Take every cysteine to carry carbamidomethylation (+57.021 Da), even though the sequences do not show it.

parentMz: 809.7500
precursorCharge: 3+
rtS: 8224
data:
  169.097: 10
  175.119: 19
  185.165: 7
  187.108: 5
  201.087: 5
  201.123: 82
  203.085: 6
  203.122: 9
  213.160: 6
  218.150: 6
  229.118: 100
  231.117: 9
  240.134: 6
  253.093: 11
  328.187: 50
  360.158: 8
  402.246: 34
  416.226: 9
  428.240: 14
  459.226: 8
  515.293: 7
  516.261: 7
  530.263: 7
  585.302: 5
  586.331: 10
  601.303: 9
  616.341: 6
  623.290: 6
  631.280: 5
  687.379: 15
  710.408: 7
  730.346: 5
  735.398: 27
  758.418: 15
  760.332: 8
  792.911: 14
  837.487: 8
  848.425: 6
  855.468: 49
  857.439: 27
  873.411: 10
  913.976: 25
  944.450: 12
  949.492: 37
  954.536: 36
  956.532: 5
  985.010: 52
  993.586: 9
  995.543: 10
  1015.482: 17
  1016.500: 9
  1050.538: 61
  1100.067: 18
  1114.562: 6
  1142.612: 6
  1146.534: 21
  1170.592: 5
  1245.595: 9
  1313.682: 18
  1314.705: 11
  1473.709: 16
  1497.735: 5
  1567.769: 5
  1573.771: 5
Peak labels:
| m/z | ion |
|---|---|
| 175.119 | y1 +R |
| 402.246 | y3 +NL |
| 616.341 | y5 +VD |
| 687.379 | y6 +A |
| 758.418 | y7 +A |
| 855.468 | y8 +P |
| 428.240 | y8++ |
| 954.536 | y9 +V |
| 1313.682 | y12 +PFD |
| 735.398 | y13++ +R |
| 792.911 | y14++ +D |
| 857.439 | y15++ +E |
| 913.976 | y16++ +I |
| 949.492 | y17++ +A |
| 985.010 | y18++ +A |
| 1050.538 | y19++ +M |
| 1100.067 | y20++ +V |
| 229.118 | b2 +DL |
| 328.187 | b3 +V |
| 459.226 | b4 +M |
| 530.263 | b5 +A |
| 601.303 | b6 +A |
| 1114.562 | b10 |
| 1473.709 | b13 +PFD |
| 1567.769 | y14-NH3 |
| 848.425 | y15-H2O++ |
| 201.123 | a2 |
| 169.097 | int PA |
| 185.165 | int LV-CO |
| 203.085 | int MA |
| 203.122 | int VM-CO |
| 213.160 | int LV |
| 231.117 | int VM |
| 240.134 | int PAA |
| 360.158 | int PFD |
Interpretation: DLVMAAIEDRPFDVPAAVDNLR [confident]
PTMs: none
Precursor error: +0.7 ppm
Explained intensity: 78%
Organism: Cupriavidus metallidurans
Measured neutral mass: 2426.228 Da
Order taken from the database: D1-L2, P11-D13, V18-D19, N20-L21

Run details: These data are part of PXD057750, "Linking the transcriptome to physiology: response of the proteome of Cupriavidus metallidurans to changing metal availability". organism=Cupriavidus metallidurans CH34. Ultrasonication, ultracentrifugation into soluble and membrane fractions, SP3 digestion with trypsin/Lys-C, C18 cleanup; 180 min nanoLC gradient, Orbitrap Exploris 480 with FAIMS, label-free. Experimental condition: medium: Tris-buffered mineral salt medium with sodium gluconate. Peptides were generated by digestion with trypsin. Acquired on Orbitrap Exploris 480 with HCD.